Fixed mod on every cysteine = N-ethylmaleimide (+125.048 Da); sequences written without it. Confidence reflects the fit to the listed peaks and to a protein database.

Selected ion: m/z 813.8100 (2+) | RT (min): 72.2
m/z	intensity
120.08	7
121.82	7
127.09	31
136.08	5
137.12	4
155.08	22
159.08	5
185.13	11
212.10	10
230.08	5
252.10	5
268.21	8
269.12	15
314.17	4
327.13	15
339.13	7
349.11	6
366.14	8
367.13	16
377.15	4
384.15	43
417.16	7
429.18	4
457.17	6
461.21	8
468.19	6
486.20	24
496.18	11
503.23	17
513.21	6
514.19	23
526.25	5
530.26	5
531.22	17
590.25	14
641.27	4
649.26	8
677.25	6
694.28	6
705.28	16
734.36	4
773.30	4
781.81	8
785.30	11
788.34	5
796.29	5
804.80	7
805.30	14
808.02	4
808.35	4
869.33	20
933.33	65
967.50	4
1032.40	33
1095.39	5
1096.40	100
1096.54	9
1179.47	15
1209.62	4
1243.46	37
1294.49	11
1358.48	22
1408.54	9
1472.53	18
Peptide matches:
* GPNDFYCDEM(ox)ER(+10) [0.99]
Mods: oxidation on M10 and a heavy SILAC label on R12
Precursor error: +3.2 ppm
Matched intensity: 82%
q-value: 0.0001
Protein: T-complex protein 1 subunit alpha (CCT1, P12613)
Taxon: Drosophila melanogaster
Neutral mass: 1625.605 Da
Assignments:
120.08	7	imm. F
121.82	7	unknown
127.09	31	a2
136.08	5	imm. Y
137.12	4	unknown
155.08	22	b2
159.08	5	unknown
185.13	11	y1
212.10	10	internal PN
230.08	5	internal ND
252.10	5	b3-17
268.21	8	unknown
269.12	15	b3
314.17	4	y2
327.13	15	internal PND
339.13	7	unknown
349.11	6	unknown
366.14	8	b4-18
367.13	16	b4-17
377.15	4	internal NDF
384.15	43	b4
417.16	7	unknown
429.18	4	unknown
457.17	6	unknown
461.21	8	y3
468.19	6	unknown
486.20	24	unknown
496.18	11	unknown
503.23	17	a5
513.21	6	b5-18
514.19	23	b5-17
526.25	5	y4-64
530.26	5	unknown
531.22	17	b5
590.25	14	y4
641.27	4	y5-64
649.26	8	unknown
677.25	6	b6-17
694.28	6	b6
705.28	16	y5
734.36	4	unknown
773.30	4	unknown
781.81	8	precursor-64(2+)
785.30	11	y11(2+)
788.34	5	unknown
796.29	5	unknown
804.80	7	precursor-18(2+)
805.30	14	precursor-17(2+)
808.02	4	unknown
808.35	4	unknown
869.33	20	y6-64
933.33	65	y6
967.50	4	unknown
1032.40	33	y7-64
1095.39	5	unknown
1096.40	100	y7
1096.54	9	unknown
1179.47	15	y8-64
1209.62	4	unknown
1243.46	37	y8
1294.49	11	y9-64
1358.48	22	y9
1408.54	9	y10-64
1472.53	18	y10

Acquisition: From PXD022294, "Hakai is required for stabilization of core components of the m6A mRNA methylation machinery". The sample was sourced from Drosophila melanogaster. Sample details: strain: S2R+; material: cells; silac mix: Hakai knockdown (heavy) vs lacZ control knockdown (light), forward. Protein digestion was performed with trypsin. MS/MS on Q Exactive Plus, fragmentation by HCD.